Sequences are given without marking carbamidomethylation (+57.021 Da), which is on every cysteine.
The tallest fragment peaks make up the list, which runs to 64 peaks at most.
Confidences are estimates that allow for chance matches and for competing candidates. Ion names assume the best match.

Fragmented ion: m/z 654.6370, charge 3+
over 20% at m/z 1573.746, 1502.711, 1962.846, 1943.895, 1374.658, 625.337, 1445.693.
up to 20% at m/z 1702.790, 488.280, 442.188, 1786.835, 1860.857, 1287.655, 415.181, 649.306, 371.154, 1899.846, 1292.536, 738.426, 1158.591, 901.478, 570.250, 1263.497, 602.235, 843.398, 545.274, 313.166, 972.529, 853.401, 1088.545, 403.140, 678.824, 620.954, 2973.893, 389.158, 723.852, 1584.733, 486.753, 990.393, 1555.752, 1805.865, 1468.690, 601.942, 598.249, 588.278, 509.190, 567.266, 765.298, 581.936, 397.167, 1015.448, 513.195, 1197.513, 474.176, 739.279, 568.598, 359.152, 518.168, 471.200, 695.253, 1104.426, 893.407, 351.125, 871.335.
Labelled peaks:
ion	m/z
int(GTEA)	359.152
b4-H2O+	371.154
int(SEAD)	403.140
b5-H2O+	442.188
y4+	488.280
b7-H2O+	570.250
y18+++	620.954
y5+	625.337
y12-H2O++	678.824
y6+	738.426
y7+	901.478
y8+	972.529
b11+	990.393
y10+	1158.591
y12+	1374.658
y13+	1445.693
y14+	1502.711
y15-H2O+	1555.752
y15+	1573.746
y16+	1702.790
y18+	1860.857
Assignment: TGTEAGASEADAYIHAELR (prob. 0.99)
Mods: none; Chemical formula: C82H128N24O32; Monoisotopic mass: 1960.9126 Da; Matched intensity: 55%; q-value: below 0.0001; Protein: Bacterial surface antigen (D15) domain-containing protein (PDIGIT_LOCUS13583, A0A9W4USN4); Location: 151-169; Species: Periconia digitata; Neutral mass: 1960.889 Da; Residues whose order the peaks leave open: G2-T3, S8-E9, A10-D11, A16-R19

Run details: Taxon: Periconia digitata. Recorded for this sample: strain: Y3 (CNCM I-4278); material: mycelium. Enzyme: trypsin. The measurements were made on timsTOF Pro.